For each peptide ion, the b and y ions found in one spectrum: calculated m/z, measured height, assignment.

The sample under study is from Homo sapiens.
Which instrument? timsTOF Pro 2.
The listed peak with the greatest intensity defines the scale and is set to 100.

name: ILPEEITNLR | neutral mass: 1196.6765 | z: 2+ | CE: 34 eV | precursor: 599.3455
peak_mz    I(rel) [%] label
227.1754   25         b(2)
503.2936   33         y(4)
616.3777   51         y(5)
745.4203   100        y(6)
874.4629   46         y(7)
971.5156   50         y(8)

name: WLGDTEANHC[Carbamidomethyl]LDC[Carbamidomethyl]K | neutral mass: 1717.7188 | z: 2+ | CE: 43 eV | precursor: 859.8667
peak_mz    I(rel) [%] label
300.1707   61         b(2)
307.1435   60         y(2)
535.2545   40         y(4)
695.2851   26         y(5)
702.3093   52         b(6)
773.3464   45         b(7)
832.3440   45         y(6)
887.3893   33         b(8)
946.3870   35         y(7)
1017.4241  19         y(8)
1146.4667  20         y(9)
1297.5630  29         b(11)
1412.5900  100        b(12)
1419.5627  33         y(12)

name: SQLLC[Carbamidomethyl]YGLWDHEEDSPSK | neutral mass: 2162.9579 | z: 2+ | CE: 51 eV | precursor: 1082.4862
peak_mz    I(rel) [%] label
329.1819   100        b(3)
331.1976   65         y(3)
418.2296   72         y(4)
442.2660   52         b(4)
533.2566   64         y(5)
602.2966   24         b(5)
662.2991   76         y(6)
765.3600   75         b(6)
791.3417   37         y(7)
928.4006   56         y(8)
1043.4276  64         y(9)
1121.5448  39         b(9)
1229.5070  26         y(10)
1236.5718  12         b(10)
1399.6124  60         y(12)
1562.6758  35         y(13)

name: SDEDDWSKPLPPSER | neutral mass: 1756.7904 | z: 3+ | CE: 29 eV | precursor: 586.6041
peak_mz    I(rel) [%] label
488.2463   100        y(4)
505.7851   86         y(9)++
562.1627   25         b(5)
585.2991   80         y(5)
598.8248   45         y(10)++
656.3382   95         y(11)++
698.3832   39         y(6)
748.2421   93         b(6)
778.3730   60         y(13)++
795.4359   85         y(7)
835.8865   61         y(14)++
923.5309   29         y(8)
1173.5059  41         b(10)

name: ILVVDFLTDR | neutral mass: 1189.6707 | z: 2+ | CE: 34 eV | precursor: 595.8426
peak_mz    I(rel) [%] label
290.1459   47         y(2)
326.2438   77         b(3)
391.1936   43         y(3)
504.2776   48         y(4)
540.3392   26         b(5)
651.3461   87         y(5)
766.3730   100        y(6)
865.4414   67         y(7)
964.5098   53         y(8)
1077.5939  31         y(9)

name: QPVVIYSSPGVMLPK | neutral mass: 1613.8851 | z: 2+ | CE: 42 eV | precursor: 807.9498
peak_mz    I(rel) [%] label
357.2496   100        y(3)
424.2554   80         b(4)
488.2901   75         y(4)
537.3395   18         b(5)
644.3800   29         y(6)
700.4028   24         b(6)
741.4327   22         y(7)
828.4648   34         y(8)
915.4968   83         y(9)
1078.5602  68         y(10)
1191.6442  42         y(11)
1290.7126  16         y(12)

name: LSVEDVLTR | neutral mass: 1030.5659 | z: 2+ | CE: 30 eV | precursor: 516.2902
peak_mz    I(rel) [%] label
389.2507   31         y(3)
488.3191   72         y(4)
603.3461   100        y(5)
732.3887   84         y(6)
831.4570   33         y(7)
918.4891   46         y(8)

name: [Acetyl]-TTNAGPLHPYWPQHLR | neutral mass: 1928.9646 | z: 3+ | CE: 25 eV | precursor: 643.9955
peak_mz    I(rel) [%] label
359.1561   37         b(3)
430.1932   65         b(4)
548.7880   40         y(8)++
617.3174   46         y(9)++
650.3733   56         y(5)
722.3859   53         y(11)++
750.8966   100        y(12)++
786.4152   53         y(13)++
834.4105   52         b(8)
836.4526   38         y(6)
843.4366   100        y(14)++
893.9604   78         y(15)++
999.5159   48         y(7)
1096.5687  52         y(8)
1233.6276  26         y(9)

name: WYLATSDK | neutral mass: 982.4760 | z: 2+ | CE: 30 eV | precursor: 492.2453
peak_mz    I(rel) [%] label
349.1718   57         y(3)
350.1499   66         b(2)
450.2195   44         y(4)
521.2566   59         y(5)
634.3406   100        y(6)
635.3188   29         b(5)
797.4039   65         y(7)

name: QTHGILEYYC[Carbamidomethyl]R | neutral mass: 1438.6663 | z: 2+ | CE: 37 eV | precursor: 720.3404
peak_mz    I(rel) [%] label
424.1939   100        b(4)
498.2129   80         y(3)
537.2780   76         b(5)
650.3621   81         b(6)
661.2762   99         y(4)
779.4046   35         b(7)
790.3188   62         y(5)
903.4029   56         y(6)
1016.4870  48         y(7)
1073.5084  74         y(8)
1210.5674  32         y(9)

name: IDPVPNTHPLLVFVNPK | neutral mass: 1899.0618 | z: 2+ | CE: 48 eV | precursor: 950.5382
peak_mz    I(rel) [%] label
244.1656   100        y(2)
326.1711   69         b(3)
358.2085   55         y(3)
604.3453   56         y(5)
703.4138   74         y(6)
737.3828   28         b(7)
816.4978   50         y(7)
874.4418   71         b(8)
1026.6346  24         y(9)
1163.6935  13         y(10)
1197.6626  67         b(11)
1296.7311  21         b(12)

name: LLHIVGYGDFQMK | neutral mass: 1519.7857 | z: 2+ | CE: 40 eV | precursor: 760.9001
peak_mz    I(rel) [%] label
278.1533   16         y(2)
364.2343   100        b(3)
406.2119   7          y(3)
477.3184   49         b(4)
553.2803   24         y(4)
576.3868   22         b(5)
633.4083   25         b(6)
668.3073   32         y(5)
725.3287   20         y(6)
796.4716   31         b(7)
888.3920   9          y(7)
945.4135   18         y(8)
968.5200   21         b(9)
1044.4819  7          y(9)
1115.5884  30         b(10)
1157.5659  20         y(10)
1243.6470  13         b(11)